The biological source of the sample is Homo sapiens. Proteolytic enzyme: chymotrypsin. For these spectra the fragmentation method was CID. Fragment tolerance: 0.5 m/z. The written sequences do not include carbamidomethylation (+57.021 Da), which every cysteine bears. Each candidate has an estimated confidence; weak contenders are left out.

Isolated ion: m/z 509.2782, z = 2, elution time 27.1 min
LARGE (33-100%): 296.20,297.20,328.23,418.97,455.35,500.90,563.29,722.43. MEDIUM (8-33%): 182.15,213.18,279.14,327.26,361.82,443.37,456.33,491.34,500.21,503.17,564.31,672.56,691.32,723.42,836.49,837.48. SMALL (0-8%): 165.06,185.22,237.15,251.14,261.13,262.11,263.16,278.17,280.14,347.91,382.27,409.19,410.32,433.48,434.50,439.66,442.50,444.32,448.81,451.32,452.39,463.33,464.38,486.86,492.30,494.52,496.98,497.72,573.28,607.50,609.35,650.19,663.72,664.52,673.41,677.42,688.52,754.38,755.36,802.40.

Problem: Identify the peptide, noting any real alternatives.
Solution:
  RVAQPGINY - confident, 99%

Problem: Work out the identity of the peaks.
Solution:
ion	m/z
b4	455.35
y5	563.29
b7	722.43
y2	296.20
b8^2+	418.97
precursor-H2O^2+	500.21
b8	836.49
b7 isotope	723.42
y2-NH3	279.14
y5 isotope	564.31
b3	327.26
b8 isotope	837.48
b4 isotope	456.33
y1	182.15
b7^2+	361.82
y6	691.32
b6	609.35
y2-H2O	278.17
y3	409.19

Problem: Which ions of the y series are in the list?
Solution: y1, y2, y3, y5 and y6.

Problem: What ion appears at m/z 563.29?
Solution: Identity of m/z 563.29: y5 - the last 5 residues (PGINY), charge 1+.

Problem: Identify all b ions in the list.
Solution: b3, b4, b6, b7 and b8.

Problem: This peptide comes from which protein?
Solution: Beta-1,4-glucuronyltransferase 1 (B4GAT1, O43505), residues 191 to 199.